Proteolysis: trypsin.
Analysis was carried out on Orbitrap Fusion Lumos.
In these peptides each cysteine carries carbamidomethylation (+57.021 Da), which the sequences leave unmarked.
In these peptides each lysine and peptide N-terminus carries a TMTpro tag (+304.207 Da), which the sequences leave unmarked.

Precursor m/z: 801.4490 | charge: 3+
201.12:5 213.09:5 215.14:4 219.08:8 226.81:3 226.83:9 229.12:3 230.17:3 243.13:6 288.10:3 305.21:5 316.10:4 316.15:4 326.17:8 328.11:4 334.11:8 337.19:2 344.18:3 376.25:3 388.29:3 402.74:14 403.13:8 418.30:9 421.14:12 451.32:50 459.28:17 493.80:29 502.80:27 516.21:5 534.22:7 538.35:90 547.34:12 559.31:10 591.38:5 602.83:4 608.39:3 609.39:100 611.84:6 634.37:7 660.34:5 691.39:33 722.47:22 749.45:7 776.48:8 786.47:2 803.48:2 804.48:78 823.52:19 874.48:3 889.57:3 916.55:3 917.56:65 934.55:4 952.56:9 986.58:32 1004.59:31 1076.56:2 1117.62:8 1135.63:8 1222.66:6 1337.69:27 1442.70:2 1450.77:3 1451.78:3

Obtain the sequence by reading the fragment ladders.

Precursor (3+) at m/z 801.4490: neutral mass 2401.325 Da.

y-ion ladder, read starting at the C-terminus, from H2O plus a proton (19.018):
y1 451.32: +432.30 = K(+304.21)
y2 538.35: +87.03 = S
y3 609.39: +71.04 = A
y4 722.47: +113.08 = L/I
y5 823.52: +101.05 = T
y6 952.56: +129.04 = E
From the end of the y ladder to the whole peptide (MH+): 1449.77 = a stretch of undetermined residues

The b-ion series, read from the N-terminus, with a start of 1.007 (one proton):
b1 418.30: +417.29 = L/I with the terminal +304.21
b2 547.34: +129.04 = E
b3 634.37: +87.03 = S
b4 691.39: +57.02 = G
b5 804.48: +113.09 = L/I
b6 917.56: +113.08 = L/I
b7 1004.59: +87.03 = S
b8 1135.63: +131.04 = M
b9 1222.66: +87.03 = S
b10 1337.69: +115.03 = D
b11 1450.77: +113.08 = L/I

Match: LESGLLSMSDLETLASK, calculated mass 2401.327 Da. These steps cannot tell L from I.

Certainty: near certain, 99%
Fragment assignments:
609.39 y3
538.35 y2
804.48 b5
917.56 b6
451.32 y1
691.39 b4
986.58 b7-H2O
1004.59 b7
1337.69 b10
722.47 y4
823.52 y5
421.14 int. SMSD
547.34 b2
952.56 y6
418.30 b1
1117.62 b8-H2O
1135.63 b8
334.11 int. MSD
326.17 int. LET-H2O
776.48 a5
219.08 int. SM
634.37 b3
1222.66 b9
243.13 int. LE
305.21 whole tag
591.38 y3-H2O
201.12 int. LS
316.15 int. SDL
215.14 int. TL
934.55 y6-H2O
316.10 int. MSD-H2O
889.57 a6
344.18 int. LET
1451.78 b11 M+1
1450.77 b11
229.12 int. DL
786.47 b5-H2O